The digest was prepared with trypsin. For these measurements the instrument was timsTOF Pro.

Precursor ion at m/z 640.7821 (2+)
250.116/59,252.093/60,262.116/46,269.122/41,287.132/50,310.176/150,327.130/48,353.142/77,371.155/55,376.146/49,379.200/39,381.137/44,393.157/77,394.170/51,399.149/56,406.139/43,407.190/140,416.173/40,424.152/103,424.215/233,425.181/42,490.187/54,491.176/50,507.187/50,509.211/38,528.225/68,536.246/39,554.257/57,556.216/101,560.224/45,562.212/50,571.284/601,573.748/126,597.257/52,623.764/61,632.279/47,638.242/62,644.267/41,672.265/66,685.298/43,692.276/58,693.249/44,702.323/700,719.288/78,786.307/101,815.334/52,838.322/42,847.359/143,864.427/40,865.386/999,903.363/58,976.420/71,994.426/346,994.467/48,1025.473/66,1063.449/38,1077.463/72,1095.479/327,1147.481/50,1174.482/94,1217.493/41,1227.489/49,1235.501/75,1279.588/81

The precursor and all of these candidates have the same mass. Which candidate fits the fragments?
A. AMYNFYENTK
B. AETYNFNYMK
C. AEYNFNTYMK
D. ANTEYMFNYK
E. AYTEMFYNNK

The answer is D. Matched b and y ions per candidate: 0 for A, 1 for B, 0 for C, 9 for D and 0 for E.

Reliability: very high, 99%
Fragment annotation: 310.176 is y(2) | 424.215 is y(3) | 571.284 is y(4) | 702.323 is y(5) | 865.386 is y(6) | 994.426 is y(7) | 1095.479 is y(8) | 287.132 is b(3) | 416.173 is b(4) | 407.190 is y(3)-NH3 | 554.257 is y(4)-NH3 | 685.298 is y(5)-NH3 | 976.420 is y(7)-H2O | 1077.463 is y(8)-H2O | 269.122 is b(3)-H2O | 399.149 is b(4)-NH3 | 562.212 is b(5)-NH3 | 693.249 is b(6)-NH3 | 262.116 is internal FN | 393.157 is internal MFN | 406.139 is internal EYM-H2O | 424.152 is internal EYM | 425.181 is internal FNY | 556.216 is internal YMFN